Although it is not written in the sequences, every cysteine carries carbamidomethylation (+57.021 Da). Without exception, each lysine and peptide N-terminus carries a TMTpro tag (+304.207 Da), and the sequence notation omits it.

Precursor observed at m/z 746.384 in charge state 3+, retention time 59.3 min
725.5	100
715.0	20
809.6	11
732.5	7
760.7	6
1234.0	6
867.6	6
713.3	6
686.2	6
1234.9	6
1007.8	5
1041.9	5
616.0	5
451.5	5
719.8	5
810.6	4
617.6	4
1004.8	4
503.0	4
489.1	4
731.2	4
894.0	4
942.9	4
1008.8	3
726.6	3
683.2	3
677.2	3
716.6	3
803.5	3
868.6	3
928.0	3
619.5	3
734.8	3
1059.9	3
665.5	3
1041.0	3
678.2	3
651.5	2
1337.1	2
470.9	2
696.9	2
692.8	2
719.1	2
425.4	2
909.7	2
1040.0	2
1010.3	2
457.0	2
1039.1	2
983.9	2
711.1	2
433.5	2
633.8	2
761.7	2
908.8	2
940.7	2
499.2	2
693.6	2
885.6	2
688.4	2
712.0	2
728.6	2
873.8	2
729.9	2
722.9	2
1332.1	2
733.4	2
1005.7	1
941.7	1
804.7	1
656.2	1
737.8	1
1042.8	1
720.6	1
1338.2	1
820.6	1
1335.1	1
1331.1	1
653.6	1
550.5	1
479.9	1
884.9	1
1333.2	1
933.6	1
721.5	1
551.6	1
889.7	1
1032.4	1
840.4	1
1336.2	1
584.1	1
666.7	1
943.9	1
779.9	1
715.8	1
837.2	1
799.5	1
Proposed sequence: M[Oxidation]QTADHPEVVPFLYNR, probability 95%
Molecular formula: C94[13C]7H154N24[15N]2O29S
Calculated mass: 2236.1271 Da
Bonds covered: 5 of 15
Stretches of unproven order: M1-D5, P7-E8, P11-R16
Interpreted peaks:
616.0: b8^2
617.6: y10^2
665.5: b9^2
686.2: y11^2
715.0: b10^2
809.6: y6
810.6: y6+i
867.6: b5
868.6: b5+i
1004.8: b6
1005.7: b6+i
1007.8: y8
1008.8: y8+i
1234.0: y10
1234.9: y10+i

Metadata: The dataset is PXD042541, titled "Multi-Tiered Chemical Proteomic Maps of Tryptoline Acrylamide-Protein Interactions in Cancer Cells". Sample: Homo sapiens. The sample: strain: Ramos; material: cells. enzyme=trypsin. Fragmented by CID. Fragment m/z values are accurate only to about 0.5.